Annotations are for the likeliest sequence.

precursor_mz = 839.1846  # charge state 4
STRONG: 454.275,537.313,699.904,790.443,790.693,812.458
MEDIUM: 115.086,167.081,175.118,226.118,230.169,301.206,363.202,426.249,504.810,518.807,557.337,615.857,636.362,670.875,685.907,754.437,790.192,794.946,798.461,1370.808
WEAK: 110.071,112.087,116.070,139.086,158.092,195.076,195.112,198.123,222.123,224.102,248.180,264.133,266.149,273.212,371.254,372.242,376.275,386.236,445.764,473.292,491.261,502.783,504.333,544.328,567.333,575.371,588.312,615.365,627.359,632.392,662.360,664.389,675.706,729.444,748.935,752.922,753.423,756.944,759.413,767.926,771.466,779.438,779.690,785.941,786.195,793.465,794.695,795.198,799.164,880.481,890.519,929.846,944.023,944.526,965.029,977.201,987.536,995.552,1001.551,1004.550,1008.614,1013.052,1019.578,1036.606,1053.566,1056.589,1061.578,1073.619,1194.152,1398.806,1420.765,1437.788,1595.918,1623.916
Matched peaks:
- y1+ +R, 175.118
- y5+, 557.337
- y8++ +PPR, 454.275
- b1+ +[+229.1629]-A, 301.206
- b2+ +A, 372.242
- b3+ +T, 473.292
- b4+ +A, 544.328
- b5+ +A, 615.365
- b6+ +R, 771.466
- b6++, 386.236
- b9+ +PPA, 1036.606
- b9++, 518.807
- b10++ +P, 567.333
- b11++ +P, 615.857
- b12++ +P, 664.389
- b13+ +A, 1398.806
- b13++, 699.904
- b15+ +PQ, 1623.916
- b15++, 812.458
- y1-NH3+, 158.092
- y7-NH3+, 793.465
- y8-NH3+, 890.519
- y8-NH3++, 445.764
- y10-H3PO4+, 1073.619
- y10-H3PO4++, 537.313
- y12-H3PO4++, 636.362
- b6-NH3+, 754.437
- b7-NH3++, 426.249
- b9-NH3+, 1019.578
- b18-H3PO4++, 944.023
- a1+, 273.212
- a9+, 1008.614
- a13+, 1370.808
- a15+, 1595.918
- int PP, 195.112
- int PQ-CO, 198.123
- int PQ, 226.118
- int PPA, 266.149
- int PPAP, 363.202
- int PPAPQ, 491.261
- int PPPAPQ, 588.312
- imm. R-NH3, 112.087
- whole tag, 230.169
- b18-H3PO4++ 13C, 944.526
Putative IDs:
  [+229.1629]-AATAARPPAPPPAPQPPS[+79.9663]PTPS[+79.9663]PPRPTLAR (fairly confident, 90%)
  [+229.1629]-AATAARPPAPPPAPQPPSPT[+79.9663]PS[+79.9663]PPRPTLAR (doubtful, 5%)
Localization is not certain.
Formula: C141[13C]4H236N41[15N]O45P2 | Calculated mass: 3352.7050 Da | Mass error: +1.3 ppm | Intensity explained: 53% | Precursor neutral mass: 3352.709 Da

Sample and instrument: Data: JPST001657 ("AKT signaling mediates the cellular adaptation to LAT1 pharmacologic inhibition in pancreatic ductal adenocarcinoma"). Species of origin: Homo sapiens. Proteolysis was carried out with trypsin. Spectra from Q Exactive.